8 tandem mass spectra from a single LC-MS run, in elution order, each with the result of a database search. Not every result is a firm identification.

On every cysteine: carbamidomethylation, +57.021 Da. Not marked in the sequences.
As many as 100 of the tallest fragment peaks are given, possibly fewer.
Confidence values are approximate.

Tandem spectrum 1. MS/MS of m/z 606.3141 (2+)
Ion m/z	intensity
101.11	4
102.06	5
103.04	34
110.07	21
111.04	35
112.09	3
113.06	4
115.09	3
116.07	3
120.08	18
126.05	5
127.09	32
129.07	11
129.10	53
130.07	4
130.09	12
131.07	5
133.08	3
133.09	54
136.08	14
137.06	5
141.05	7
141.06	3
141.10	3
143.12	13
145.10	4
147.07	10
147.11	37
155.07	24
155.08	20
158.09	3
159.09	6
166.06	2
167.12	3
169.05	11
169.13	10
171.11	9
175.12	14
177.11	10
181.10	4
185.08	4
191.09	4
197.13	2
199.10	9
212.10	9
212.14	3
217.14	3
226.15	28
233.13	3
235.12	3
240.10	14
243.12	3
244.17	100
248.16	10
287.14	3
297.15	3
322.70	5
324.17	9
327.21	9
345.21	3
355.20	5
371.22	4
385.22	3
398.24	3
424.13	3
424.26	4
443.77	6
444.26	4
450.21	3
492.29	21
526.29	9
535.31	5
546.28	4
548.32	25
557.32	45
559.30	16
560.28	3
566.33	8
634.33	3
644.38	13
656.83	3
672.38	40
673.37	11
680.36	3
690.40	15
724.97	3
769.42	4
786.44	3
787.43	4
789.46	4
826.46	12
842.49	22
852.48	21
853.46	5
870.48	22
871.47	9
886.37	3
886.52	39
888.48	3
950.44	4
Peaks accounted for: 147.11 = y1 +K | 244.17 = y2 +P | 345.21 = y3 +T | 171.11 = b2 +GL | 327.21 = b3 +R | 129.10 = y1-H2O | 130.09 = y1-NH3 | 226.15 = y2-H2O | 424.26 = y4-H2O | 787.43 = y7-H3PO4 | 559.30 = b5-H3PO4 | 672.38 = b6-H3PO4 | 385.22 = b7-H3PO4++ | 870.48 = b8-H3PO4 | 950.44 = b8-H2O | 143.12 = a2 | 557.32 = precursor-H3PO4++ | 101.11 = immonium K | 112.09 = immonium R-NH3 | 136.08 = immonium Y
Interpretation: GLRYS[Phospho]LPTPK
Conf.: 50%
Competing matches: GLRYSLPT[Phospho]PK (50%)

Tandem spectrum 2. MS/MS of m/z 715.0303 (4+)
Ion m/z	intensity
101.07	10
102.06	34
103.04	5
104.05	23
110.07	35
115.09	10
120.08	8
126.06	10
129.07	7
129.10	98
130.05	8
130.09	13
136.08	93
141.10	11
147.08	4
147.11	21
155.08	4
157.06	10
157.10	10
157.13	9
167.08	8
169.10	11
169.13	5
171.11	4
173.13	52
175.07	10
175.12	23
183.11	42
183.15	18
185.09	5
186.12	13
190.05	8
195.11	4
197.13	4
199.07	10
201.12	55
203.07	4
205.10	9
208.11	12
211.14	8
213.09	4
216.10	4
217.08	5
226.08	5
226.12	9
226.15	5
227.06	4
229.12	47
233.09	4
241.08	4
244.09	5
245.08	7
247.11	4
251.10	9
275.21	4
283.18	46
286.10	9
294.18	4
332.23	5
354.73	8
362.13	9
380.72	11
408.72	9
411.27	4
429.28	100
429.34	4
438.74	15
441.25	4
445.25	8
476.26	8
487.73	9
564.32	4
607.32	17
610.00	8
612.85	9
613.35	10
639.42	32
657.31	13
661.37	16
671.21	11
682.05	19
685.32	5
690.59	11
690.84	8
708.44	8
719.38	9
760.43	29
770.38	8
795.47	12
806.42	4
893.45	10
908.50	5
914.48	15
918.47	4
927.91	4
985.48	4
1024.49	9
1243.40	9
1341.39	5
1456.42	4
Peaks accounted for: 147.11 = y1 +K | 275.21 = y2 +K | 332.23 = y3 +G | 429.28 = y4 +P | 639.42 = y6 +PL | 806.42 = y7 +S[Phospho] | 893.45 = y8 +S | 1024.49 = y9 +M | 229.12 = b2 +LD | 129.10 = y1-H2O | 130.09 = y1-NH3 | 411.27 = y4-H2O | 708.44 = y7-H3PO4 | 354.73 = y7-H3PO4++ | 795.47 = y8-H3PO4 | 201.12 = a2 | 283.18 = PGK internal | 102.06 = immonium E | 104.05 = immonium M | 110.07 = immonium H | 136.08 = immonium Y
Interpretation: LDSSEMDHSENEDY[Phospho]TMSS[Phospho]PLPGKK
Conf.: 35%
Competing matches: LDSSEMDHSENEDYT[Phospho]MSS[Phospho]PLPGKK (30%); LDSSEMDHS[Phospho]ENEDYTMSS[Phospho]PLPGKK (10%); LDSS[Phospho]EMDHSENEDYTMSS[Phospho]PLPGKK (5%); none of these (20%)

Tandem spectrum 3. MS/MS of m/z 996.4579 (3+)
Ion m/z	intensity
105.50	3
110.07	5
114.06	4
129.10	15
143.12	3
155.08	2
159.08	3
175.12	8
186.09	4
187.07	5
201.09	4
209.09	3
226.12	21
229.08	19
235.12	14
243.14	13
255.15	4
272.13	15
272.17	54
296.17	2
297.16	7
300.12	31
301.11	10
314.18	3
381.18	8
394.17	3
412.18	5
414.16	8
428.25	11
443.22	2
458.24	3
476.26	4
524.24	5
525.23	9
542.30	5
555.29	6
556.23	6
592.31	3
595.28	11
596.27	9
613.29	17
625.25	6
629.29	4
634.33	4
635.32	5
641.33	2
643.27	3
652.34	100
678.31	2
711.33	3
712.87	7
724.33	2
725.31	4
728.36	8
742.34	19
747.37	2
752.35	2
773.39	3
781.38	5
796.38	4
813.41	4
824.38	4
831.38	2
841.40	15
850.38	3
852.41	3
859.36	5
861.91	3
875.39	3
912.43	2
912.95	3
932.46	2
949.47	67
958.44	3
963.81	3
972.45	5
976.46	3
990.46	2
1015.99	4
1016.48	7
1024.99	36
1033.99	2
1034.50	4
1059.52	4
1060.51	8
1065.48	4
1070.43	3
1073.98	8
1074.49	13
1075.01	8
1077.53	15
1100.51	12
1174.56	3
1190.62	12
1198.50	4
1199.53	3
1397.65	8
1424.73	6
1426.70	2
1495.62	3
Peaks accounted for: 175.12 = y1 +R | 272.17 = y2 +P | 458.24 = y4 +GE | 555.29 = y5 +P | 652.34 = y6 +P | 781.38 = y7 +E | 852.41 = y8 +A | 949.47 = y9 +P | 1077.53 = y10 +Q | 1190.62 = y11 +L | 1424.73 = y13 +PH | 712.87 = y13++ | 1073.98 = y21++ | 114.06 = b1 +[Acetyl]-A | 229.08 = b2 +D | 300.12 = b3 +A | 414.16 = b4 +N | 613.29 = b6 +KA | 742.34 = b7 +E | 841.40 = b8 +V | 255.15 = y2-NH3 | 634.33 = y6-H2O | 635.32 = y6-NH3 | 1059.52 = y10-H2O | 1060.51 = y10-NH3 | 747.37 = y14-H3PO4++ | 861.91 = y17-H3PO4++ | 912.43 = y18-H3PO4++ | 976.46 = y20-H3PO4++ | 1024.99 = y21-H3PO4++ | 1174.56 = y24-H3PO4++ | 524.24 = b5-H2O | 525.23 = b5-NH3 | 595.28 = b6-H2O | 596.27 = b6-NH3 | 724.33 = b7-H2O | 725.31 = b7-NH3 | 824.38 = b8-NH3 | 850.38 = b18-H3PO4++ | 201.09 = a2 | 272.13 = a3 | 813.41 = a8 | 990.46 = precursor-H2O+++ | 155.08 = PG internal | 159.08 = TG internal | 186.09 = AN internal | 187.07 = DA internal | 226.12 = QP internal | 235.12 = PH internal | 243.14 = NK internal | 297.16 = QPA internal | 301.11 = DAN internal | 314.18 = ANK internal | 381.18 = EPPG internal | 428.25 = KAEV internal | 443.22 = NKAE internal | 476.26 = PHLQ internal | 110.07 = immonium H | 1074.49 = y21++ M+1
Interpretation: [Acetyl]-ADANKAEVPGATGGDS[Phospho]PHLQPAEPPGEPR
Conf.: 99%
Competing matches: none in contention

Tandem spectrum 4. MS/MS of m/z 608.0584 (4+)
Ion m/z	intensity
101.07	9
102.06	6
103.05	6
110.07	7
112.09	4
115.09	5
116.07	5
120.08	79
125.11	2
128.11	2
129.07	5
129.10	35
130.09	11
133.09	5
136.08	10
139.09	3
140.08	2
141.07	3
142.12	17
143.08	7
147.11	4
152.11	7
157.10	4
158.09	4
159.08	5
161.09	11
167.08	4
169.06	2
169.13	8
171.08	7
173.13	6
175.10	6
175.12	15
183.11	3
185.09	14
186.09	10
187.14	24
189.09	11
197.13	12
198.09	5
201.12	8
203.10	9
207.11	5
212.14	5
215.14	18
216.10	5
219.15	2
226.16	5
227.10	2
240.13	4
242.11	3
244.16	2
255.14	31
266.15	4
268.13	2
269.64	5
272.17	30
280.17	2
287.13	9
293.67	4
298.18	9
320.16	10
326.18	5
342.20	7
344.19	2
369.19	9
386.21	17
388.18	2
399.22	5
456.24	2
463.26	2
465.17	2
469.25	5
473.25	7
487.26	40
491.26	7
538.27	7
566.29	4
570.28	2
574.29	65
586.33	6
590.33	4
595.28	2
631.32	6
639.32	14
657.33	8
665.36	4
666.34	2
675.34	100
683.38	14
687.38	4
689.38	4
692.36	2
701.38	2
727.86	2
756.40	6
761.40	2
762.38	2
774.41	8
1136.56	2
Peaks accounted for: 175.12 = y1 +R | 272.17 = y2 +P | 386.21 = y3 +N | 487.26 = y4 +T | 574.29 = y5 +S | 675.34 = y6 +T | 774.41 = y7 +V | 1136.56 = y11 | 215.14 = b2 +LT | 701.38 = b7 | 158.09 = y1-NH3 | 255.14 = y2-NH3 | 369.19 = y3-NH3 | 469.25 = y4-H2O | 657.33 = y6-H2O | 756.40 = y7-H2O | 197.13 = b2-H2O | 298.18 = b3-H2O | 399.22 = b4-H2O | 187.14 = a2 | 129.07 = GA internal | 141.07 = TG-H2O internal | 159.08 = TG internal | 161.09 = TS-CO internal | 171.08 = TS-H2O internal | 173.13 = VT-CO internal | 183.11 = VT-H2O internal | 185.09 = TT-H2O internal | 186.09 = GQ internal | 189.09 = TS internal | 198.09 = TN-H2O internal | 201.12 = VT internal | 203.10 = TT internal | 216.10 = TN internal | 287.13 = TGQ internal | 344.19 = KGAS internal | 388.18 = TTGQ internal | 465.17 = VTS[Phospho]P internal | 101.07 = immonium Q | 112.09 = immonium R-NH3 | 120.08 = immonium F
Interpretation: LTTTGQVTS[Phospho]PVKGASFVTSTNPR
Conf.: 70%
Competing matches: LTTTGQVT[Phospho]SPVKGASFVTSTNPR (15%); none of these (15%)

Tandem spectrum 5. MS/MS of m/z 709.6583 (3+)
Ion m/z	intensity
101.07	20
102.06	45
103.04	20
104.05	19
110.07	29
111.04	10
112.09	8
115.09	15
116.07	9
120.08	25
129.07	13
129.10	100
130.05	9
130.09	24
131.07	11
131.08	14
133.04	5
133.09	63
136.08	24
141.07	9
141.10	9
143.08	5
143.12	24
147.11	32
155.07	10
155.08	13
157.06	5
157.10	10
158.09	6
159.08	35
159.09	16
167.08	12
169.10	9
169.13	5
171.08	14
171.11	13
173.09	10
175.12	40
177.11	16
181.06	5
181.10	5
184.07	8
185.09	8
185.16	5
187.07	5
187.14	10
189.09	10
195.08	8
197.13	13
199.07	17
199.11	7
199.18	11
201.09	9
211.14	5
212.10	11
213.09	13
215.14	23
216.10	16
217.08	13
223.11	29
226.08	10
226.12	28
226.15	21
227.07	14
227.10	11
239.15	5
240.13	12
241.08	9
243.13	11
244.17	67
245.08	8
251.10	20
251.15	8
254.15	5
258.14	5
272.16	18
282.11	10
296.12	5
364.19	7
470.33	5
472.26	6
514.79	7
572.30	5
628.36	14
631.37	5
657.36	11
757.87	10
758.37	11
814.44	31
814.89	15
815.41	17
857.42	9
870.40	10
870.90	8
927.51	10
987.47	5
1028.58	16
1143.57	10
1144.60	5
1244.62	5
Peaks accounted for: 147.11 = y1 +K | 244.17 = y2 +P | 472.26 = y4 +PM | 628.36 = y5 +R | 814.44 = y6 +W | 927.51 = y7 +L | 1028.58 = y8 +T | 514.79 = y8++ | 572.30 = y9++ +D | 1244.62 = y10 +T | 159.08 = b2 +TG | 272.16 = b3 +L | 129.10 = y1-H2O | 130.09 = y1-NH3 | 226.15 = y2-H2O | 757.87 = y13-H3PO4++ | 814.89 = y14-H3PO4++ | 141.07 = b2-H2O | 254.15 = b3-H2O | 131.08 = a2 | 102.06 = immonium E | 104.05 = immonium M | 112.09 = immonium R-NH3 | 159.09 = immonium W | 758.37 = y13-H3PO4++ M+1
Interpretation: TGLENS[Phospho]NSTDTLWRPMPK
Conf.: 50%
Competing matches: TGLENSNS[Phospho]TDTLWRPMPK (40%); TGLENSNST[Phospho]DTLWRPMPK (10%)

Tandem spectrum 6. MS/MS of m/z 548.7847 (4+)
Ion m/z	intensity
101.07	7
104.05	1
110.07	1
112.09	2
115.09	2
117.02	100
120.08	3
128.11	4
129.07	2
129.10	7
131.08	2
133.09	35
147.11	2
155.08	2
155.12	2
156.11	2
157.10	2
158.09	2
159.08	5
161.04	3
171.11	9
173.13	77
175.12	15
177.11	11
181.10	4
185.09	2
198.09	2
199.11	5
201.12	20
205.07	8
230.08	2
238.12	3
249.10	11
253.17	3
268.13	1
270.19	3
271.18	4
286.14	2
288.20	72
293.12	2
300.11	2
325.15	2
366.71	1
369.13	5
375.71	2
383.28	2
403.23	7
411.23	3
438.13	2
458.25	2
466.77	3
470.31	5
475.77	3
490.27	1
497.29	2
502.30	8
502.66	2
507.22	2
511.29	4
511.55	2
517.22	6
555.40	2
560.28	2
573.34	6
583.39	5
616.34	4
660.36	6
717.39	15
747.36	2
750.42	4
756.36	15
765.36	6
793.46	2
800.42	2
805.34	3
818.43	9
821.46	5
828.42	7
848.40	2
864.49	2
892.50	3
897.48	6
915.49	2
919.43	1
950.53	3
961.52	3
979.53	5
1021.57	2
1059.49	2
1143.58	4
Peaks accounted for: 175.12 = y1 +R | 288.20 = y2 +I | 403.23 = y3 +D | 502.30 = y4 +V | 573.34 = y5 +A | 660.36 = y6 +S | 717.39 = y7 +G | 818.43 = y8 +T | 915.49 = y9 +P | 458.25 = y9++ | 201.12 = b2 +TV | 470.31 = b4 +IR | 583.39 = b5 +L | 560.28 = b11++ | 158.09 = y1-NH3 | 270.19 = y2-H2O | 271.18 = y2-NH3 | 800.42 = y8-H2O | 897.48 = y9-H2O | 950.53 = b10-H3PO4 | 475.77 = b10-H3PO4++ | 1021.57 = b11-H3PO4 | 511.29 = b11-H3PO4++ | 173.13 = a2 | 555.40 = a5 | 101.07 = GA-CO internal | 129.07 = GA internal | 131.08 = AS-CO internal | 157.10 = PS-CO internal | 159.08 = AS internal | 171.11 = AV internal | 181.10 = PT-H2O internal | 185.09 = PS internal | 199.11 = PT internal | 268.13 = SPT-H2O internal | 286.14 = SPT internal | 383.28 = IRL internal | 112.09 = immonium R-NH3
Interpretation: TVIRLPSGS[Phospho]GAASPTGSAVDIR
Conf.: 55%
Competing matches: TVIRLPS[Phospho]GSGAASPTGSAVDIR (45%)

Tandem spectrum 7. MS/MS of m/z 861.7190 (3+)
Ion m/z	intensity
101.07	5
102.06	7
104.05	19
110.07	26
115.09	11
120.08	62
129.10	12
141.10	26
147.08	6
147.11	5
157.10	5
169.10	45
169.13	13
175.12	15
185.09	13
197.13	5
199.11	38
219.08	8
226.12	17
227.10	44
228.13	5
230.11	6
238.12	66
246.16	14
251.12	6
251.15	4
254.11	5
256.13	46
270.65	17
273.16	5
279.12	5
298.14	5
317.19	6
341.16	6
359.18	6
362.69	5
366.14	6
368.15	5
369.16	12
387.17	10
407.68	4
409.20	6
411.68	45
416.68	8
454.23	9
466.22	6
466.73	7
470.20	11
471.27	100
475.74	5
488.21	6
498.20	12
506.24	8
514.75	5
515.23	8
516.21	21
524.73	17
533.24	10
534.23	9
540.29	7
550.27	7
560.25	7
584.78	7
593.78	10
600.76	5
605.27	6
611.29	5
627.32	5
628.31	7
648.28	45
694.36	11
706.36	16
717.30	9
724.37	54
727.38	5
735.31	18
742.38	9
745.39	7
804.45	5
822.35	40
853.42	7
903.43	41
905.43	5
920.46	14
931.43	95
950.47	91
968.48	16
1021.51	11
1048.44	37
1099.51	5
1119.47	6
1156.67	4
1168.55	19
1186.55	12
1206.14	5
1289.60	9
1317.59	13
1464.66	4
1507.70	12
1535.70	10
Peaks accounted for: 175.12 = y1 +R | 246.16 = y2 +A | 317.19 = y3 +A | 471.27 = y5 +PG | 822.35 = y8 +PSS[Phospho] | 411.68 = y8++ | 1048.44 = y10 +PE | 524.73 = y10++ | 1119.47 = y11 +A | 560.25 = y11++ | 648.28 = b6 | 735.31 = b7 +S | 368.15 = b7++ | 416.68 = b8++ +P | 931.43 = b9 +V | 466.22 = b9++ | 514.75 = b10++ +P | 1099.51 = b11 +A | 550.27 = b11++ | 1186.55 = b12 +S | 593.78 = b12++ | 1317.59 = b13 +M | 1464.66 = b14 +F | 1535.70 = b15 +A | 540.29 = y6-H3PO4 | 270.65 = y6-H3PO4++ | 627.32 = y7-H3PO4 | 724.37 = y8-H3PO4 | 362.69 = y8-H3PO4++ | 853.42 = y9-H3PO4 | 950.47 = y10-H3PO4 | 475.74 = y10-H3PO4++ | 516.21 = y10-NH3++ | 1021.51 = y11-H3PO4 | 717.30 = b7-H2O | 407.68 = b8-H2O++ | 584.78 = b12-H2O++ | 903.43 = a9 | 1289.60 = a13 | 1507.70 = a15 | 141.10 = PA-CO internal | 157.10 = SP-CO internal | 169.10 = PA internal | 169.13 = PV-CO internal | 185.09 = SP internal | 197.13 = PV internal | 199.11 = PE-CO internal | 219.08 = SM internal | 226.12 = PGA internal | 227.10 = PE internal | 238.12 = PAS-H2O internal | 251.12 = MF-CO internal | 256.13 = PAS internal | 279.12 = MF internal | 298.14 = APE internal | 387.17 = PASM internal | 534.23 = PASMF internal | 605.27 = PASMFA internal | 102.06 = immonium E | 104.05 = immonium M | 120.08 = immonium F
Interpretation: SRSAMDSPVPASMFAPEPSS[Phospho]PGAAR
Conf.: 98%
Competing matches: none in contention

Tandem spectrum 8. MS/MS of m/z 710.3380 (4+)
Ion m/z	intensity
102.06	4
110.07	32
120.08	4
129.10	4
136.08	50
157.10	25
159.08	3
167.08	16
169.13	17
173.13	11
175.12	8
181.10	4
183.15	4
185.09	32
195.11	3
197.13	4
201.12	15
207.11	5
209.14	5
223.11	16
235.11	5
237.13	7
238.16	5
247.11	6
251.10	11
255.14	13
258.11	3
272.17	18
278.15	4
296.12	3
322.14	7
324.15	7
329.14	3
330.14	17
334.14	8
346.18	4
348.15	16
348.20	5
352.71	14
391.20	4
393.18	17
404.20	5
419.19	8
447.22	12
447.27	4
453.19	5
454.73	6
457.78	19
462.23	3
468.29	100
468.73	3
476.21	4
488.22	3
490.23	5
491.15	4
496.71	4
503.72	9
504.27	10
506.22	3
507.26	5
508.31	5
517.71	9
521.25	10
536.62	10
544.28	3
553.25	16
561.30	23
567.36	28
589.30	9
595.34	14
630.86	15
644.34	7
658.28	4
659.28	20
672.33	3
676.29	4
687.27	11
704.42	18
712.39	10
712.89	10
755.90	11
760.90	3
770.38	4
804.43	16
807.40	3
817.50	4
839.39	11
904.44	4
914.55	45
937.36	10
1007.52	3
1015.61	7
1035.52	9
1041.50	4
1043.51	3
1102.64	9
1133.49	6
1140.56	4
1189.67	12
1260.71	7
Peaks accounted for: 175.12 = y1 +R | 272.17 = y2 +P | 468.29 = y4 +PV | 567.36 = y5 +V | 704.42 = y6 +H | 352.71 = y6++ | 817.50 = y7 +L | 914.55 = y8 +P | 457.78 = y8++ | 1015.61 = y9 +T | 508.31 = y9++ | 1102.64 = y10 +S | 1189.67 = y11 +S | 595.34 = y11++ | 1260.71 = y12 +A | 630.86 = y12++ | 712.39 = y13++ +Y | 755.90 = y14++ +S | 504.27 = y14+++ | 804.43 = y15++ +P | 536.62 = y15+++ | 201.12 = b2 +IS | 255.14 = y2-NH3 | 1041.50 = y19-H2O++ | 346.18 = b3-H2O | 447.22 = b4-H3PO4 | 544.28 = b5-H3PO4 | 937.36 = b8-H3PO4 | 1133.49 = b10-H3PO4 | 173.13 = a2 | 157.10 = PS-CO internal | 159.08 = AS internal | 167.08 = PS-H2O internal | 169.13 = PV-CO internal | 185.09 = PS internal | 195.11 = PP internal | 197.13 = PV internal | 207.11 = YA-CO internal | 209.14 = HV-CO internal | 223.11 = SY-CO internal | 235.11 = YA internal | 237.13 = HV internal | 251.10 = SY internal | 322.14 = SYA internal | 324.15 = PPE internal | 330.14 = PSY-H2O internal | 348.15 = PSY internal | 348.20 = PLH internal | 419.19 = PSYA internal | 447.27 = PLHV internal | 491.15 = PPES[Phospho] internal | 506.22 = PSYAS internal | 687.27 = PPES[Phospho]PV internal | 102.06 = immonium E | 110.07 = immonium H | 136.08 = immonium Y | 712.89 = y13++ M+1
Interpretation: ISYT[Phospho]PPES[Phospho]PVPSYASSTPLHVPVPR
Conf.: 98%
Competing matches: none in contention

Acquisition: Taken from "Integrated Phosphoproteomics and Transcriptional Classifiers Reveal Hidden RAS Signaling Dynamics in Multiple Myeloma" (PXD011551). The sample originates from Homo sapiens. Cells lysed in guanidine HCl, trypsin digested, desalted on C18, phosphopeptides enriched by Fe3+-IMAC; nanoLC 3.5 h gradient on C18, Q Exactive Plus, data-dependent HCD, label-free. Sample conditions: health: multiple myeloma; strain: AMO-1; extract: phosphopeptide enrichment (Fe3+-IMAC). Digestion: trypsin. Spectra were recorded on Q Exactive Plus using HCD fragmentation.